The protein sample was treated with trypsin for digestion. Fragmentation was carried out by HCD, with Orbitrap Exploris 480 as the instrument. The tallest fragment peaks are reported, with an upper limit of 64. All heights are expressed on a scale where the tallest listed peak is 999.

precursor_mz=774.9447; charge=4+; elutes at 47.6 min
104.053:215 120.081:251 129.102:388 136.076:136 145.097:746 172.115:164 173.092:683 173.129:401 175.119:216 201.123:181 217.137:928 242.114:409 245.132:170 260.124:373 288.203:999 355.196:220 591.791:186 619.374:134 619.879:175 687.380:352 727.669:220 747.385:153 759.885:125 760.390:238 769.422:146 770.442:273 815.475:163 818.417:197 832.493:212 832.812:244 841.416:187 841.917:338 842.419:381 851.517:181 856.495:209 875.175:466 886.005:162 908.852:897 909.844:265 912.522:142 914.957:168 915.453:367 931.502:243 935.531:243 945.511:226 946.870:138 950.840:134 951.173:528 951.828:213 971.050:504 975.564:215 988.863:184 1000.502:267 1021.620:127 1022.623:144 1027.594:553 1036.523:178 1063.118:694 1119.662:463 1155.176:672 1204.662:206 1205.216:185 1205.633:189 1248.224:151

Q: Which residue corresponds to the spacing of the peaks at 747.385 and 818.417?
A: Gap: 71.032 | Match: alanine (A) | Residue mass: 71.037

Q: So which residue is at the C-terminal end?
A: That is arginine (R).

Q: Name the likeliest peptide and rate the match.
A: TASITGASVALAIAVNKLVAEGKLAESPMKR - near certain

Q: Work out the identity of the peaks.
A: 175.119 y1 +R; 747.385 y6; 818.417 y7 +A; 931.502 y8 +L; 886.005 y16^2; 935.531 y17^2 +V; 971.050 y18^2 +A; 1027.594 y19^2 +I; 1063.118 y20^2 +A; 1119.662 y21^2 +L; 1155.176 y22^2 +A; 770.442 y22^3; 1248.224 y24^2 +SV; 832.493 y24^3; 875.175 y26^3 +GA; 908.852 y27^3 +T; 975.564 y29^3 +SI; 173.092 b2 +TA; 260.124 b3 +S; 242.114 b3-18; 355.196 b4-18; 145.097 a2; 173.129 int SI-28; 201.123 int SI; 104.053 imm M

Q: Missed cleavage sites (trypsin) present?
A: missed=3; after K17, K23 and K30.

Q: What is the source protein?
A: Ribonuclease PH (rph, B2UNC2), residues 139 to 169.